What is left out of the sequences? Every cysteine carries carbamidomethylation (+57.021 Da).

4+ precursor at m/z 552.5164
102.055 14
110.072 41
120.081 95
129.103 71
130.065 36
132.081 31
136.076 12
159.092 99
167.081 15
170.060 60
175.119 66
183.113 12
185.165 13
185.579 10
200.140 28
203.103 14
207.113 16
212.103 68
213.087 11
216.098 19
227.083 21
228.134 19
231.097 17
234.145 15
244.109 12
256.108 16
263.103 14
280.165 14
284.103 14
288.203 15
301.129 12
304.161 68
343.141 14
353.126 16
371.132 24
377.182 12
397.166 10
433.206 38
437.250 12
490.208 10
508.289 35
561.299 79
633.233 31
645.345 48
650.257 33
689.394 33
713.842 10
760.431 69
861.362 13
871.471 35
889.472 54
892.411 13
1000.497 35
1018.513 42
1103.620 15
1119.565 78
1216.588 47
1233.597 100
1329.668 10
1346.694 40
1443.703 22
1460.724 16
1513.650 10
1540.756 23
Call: WGGSFDPNLNTEEAKKEER, probability 99%
Molecular formula: C95H143N27O34
Precursor mass error: +3.4 ppm
Share of listed intensity explained: 66%
Backbone bonds with an ion: 15 of 18
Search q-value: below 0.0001
Precursor neutral mass: 2206.036 Da
Interpreted peaks:
102.06 → immonium E
120.08 → immonium F
159.09 → immonium W
175.12 → y1
200.14 → int AK
203.10 → int TE-CO
212.10 → int PN
213.09 → int DP
216.10 → int NT
228.13 → int NL
231.10 → int TE
244.11 → b2
263.10 → int FD
301.13 → b3
304.16 → y2
433.21 → y3
561.30 → y4
650.26 → b6
689.39 → y5
760.43 → y6
861.36 → b8
871.47 → y7-H2O
889.47 → y7
1000.50 → y8-H2O
1018.51 → y8
1119.57 → y9
1216.59 → y10-NH3
1233.60 → y10
1329.67 → y11-NH3
1346.69 → y11
1443.70 → y12-NH3
1460.72 → y12
1540.76 → y13-NH3

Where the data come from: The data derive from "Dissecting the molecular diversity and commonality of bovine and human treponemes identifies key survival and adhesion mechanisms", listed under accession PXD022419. Proteins were proteolysed with trypsin. Note that the instrument was Q Exactive.